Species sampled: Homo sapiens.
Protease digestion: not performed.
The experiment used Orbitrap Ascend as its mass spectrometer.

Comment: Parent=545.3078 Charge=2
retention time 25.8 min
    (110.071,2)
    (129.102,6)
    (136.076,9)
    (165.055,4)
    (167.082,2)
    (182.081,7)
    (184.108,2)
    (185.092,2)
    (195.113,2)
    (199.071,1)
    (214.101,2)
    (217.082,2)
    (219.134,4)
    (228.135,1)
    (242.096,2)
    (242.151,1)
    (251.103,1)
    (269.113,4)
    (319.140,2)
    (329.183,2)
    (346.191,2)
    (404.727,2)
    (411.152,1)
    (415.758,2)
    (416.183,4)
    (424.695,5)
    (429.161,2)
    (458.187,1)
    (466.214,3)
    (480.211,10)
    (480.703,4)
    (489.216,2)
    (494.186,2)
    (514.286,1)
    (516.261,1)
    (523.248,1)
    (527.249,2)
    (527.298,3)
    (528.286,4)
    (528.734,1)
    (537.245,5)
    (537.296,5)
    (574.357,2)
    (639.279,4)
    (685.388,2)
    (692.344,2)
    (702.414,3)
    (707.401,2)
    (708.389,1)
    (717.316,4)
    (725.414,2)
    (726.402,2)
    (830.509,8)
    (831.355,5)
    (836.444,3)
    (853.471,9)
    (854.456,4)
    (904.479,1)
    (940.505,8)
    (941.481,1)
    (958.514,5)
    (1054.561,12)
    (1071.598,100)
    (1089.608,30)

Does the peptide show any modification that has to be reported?
No modification to report.

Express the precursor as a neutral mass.
The expression (m/z − 1.00728) × 2 evaluates to 1088.601 Da.

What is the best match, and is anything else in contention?
QMKQKVQSL (confidence 0.99)

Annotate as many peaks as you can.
{"219.13": "y2+", "242.10": "b2-H2O+", "329.18": "y3-H2O+", "415.76": "y7++", "516.26": "b4+", "574.36": "y5+", "685.39": "y6-NH3+", "702.41": "y6+", "725.41": "b6-H2O+", "726.40": "b6-NH3+", "830.51": "y7+", "853.47": "b7-H2O+", "854.46": "b7-NH3+", "940.51": "b8-H2O+", "941.48": "b8-NH3+", "958.51": "b8+", "1089.61": "parent+"}

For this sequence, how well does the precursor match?
The error is -0.2 ppm relative to the theoretical m/z of 545.3079.

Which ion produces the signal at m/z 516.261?
What appears at m/z 516.261 is b4+, namely the first 4 residues (QMKQ), charge 1+.

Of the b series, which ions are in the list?
b4 and b8.